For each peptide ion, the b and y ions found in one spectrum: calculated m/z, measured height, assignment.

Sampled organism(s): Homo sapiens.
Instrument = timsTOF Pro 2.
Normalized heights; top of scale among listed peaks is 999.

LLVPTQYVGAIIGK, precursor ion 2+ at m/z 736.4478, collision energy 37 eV
[820.493,999] y8
[1146.652,697] y11
[227.175,530] b2
[558.361,355] y6
[948.551,355] y9
[1049.599,349] y10
[1245.720,315] y12
[914.535,309] b8
[430.302,188] y4
[501.340,181] y5
[326.244,174] b3
[317.218,168] y3
[657.429,154] y7
[1042.593,148] b10
[815.466,67] b7

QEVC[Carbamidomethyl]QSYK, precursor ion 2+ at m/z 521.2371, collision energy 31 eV
[397.208,999] y3
[913.408,760] y7
[310.176,549] y2
[525.267,324] y4
[784.366,281] y6
[685.297,155] y5

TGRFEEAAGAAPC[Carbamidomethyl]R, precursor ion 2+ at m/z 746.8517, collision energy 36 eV
[462.246,999] b4
[990.464,923] b10
[315.178,886] b3
[1061.501,509] b11
[702.335,377] y7
[1318.584,226] b13
[902.415,189] y9

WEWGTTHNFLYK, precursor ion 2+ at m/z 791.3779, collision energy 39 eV
[316.129,999] b2
[922.478,578] y7
[660.278,566] b5
[684.372,481] y5
[1080.547,421] y9
[1159.496,397] b9
[821.430,325] y6
[1023.526,301] y8
[502.208,277] b3
[310.176,253] y2
[1435.643,253] b11
[423.260,156] y3
[570.329,132] y4
[1266.627,120] y10
[1395.669,120] y11

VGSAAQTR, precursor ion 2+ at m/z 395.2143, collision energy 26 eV
[690.353,999] y7
[386.203,539] b5
[404.225,416] y3
[475.262,398] y4
[546.299,389] y5
[633.331,336] y6